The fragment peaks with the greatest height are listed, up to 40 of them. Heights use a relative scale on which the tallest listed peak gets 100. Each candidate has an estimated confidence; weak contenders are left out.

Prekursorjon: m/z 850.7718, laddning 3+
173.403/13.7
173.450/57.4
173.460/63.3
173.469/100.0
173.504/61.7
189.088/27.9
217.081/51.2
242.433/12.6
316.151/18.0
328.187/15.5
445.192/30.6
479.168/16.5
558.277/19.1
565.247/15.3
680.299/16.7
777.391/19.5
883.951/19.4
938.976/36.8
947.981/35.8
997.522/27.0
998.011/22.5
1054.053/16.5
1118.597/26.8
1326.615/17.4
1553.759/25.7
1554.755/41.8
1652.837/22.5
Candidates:
1. SEVELVQIVIDGVNYLVDC(cm)EKK (90%)
PTMs: carboxymethylation on C19 | Calculated monoisotopic mass: 2549.2935 Da | Intensity explained: 39% | Order not fixed by the main ion series: S1-E2, V6-I8, I10-V17, D18-K22
Fragment matches:
173.403/13.7 = ?
173.450/57.4 = ?
173.460/63.3 = ?
173.469/100.0 = ?
173.504/61.7 = ?
189.088/27.9 = a2
217.081/51.2 = b2
242.433/12.6 = ?
316.151/18.0 = b3
328.187/15.5 = internal VID
445.192/30.6 = b4
479.168/16.5 = ?
558.277/19.1 = b5
565.247/15.3 = ?
680.299/16.7 = y5
777.391/19.5 = y13++
883.951/19.4 = ?
938.976/36.8 = y16-NH3++
947.981/35.8 = ?
997.522/27.0 = ?
998.011/22.5 = ?
1054.053/16.5 = ?
1118.597/26.8 = ?
1326.615/17.4 = ?
1553.759/25.7 = y13
1554.755/41.8 = y13 iso1
1652.837/22.5 = y14

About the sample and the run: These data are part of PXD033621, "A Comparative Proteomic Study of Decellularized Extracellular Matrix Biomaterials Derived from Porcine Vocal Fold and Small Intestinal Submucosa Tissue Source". Sample from Sus scrofa. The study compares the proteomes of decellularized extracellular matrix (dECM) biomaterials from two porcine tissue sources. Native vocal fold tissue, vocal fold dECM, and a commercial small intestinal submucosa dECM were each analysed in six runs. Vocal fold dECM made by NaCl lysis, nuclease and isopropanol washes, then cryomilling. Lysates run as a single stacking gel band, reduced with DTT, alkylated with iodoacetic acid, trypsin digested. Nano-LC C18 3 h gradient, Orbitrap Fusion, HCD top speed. Recorded for this sample: material: vocal fold; treatment: decellularized. For digestion, trypsin was used. Instrument of acquisition: Orbitrap Fusion.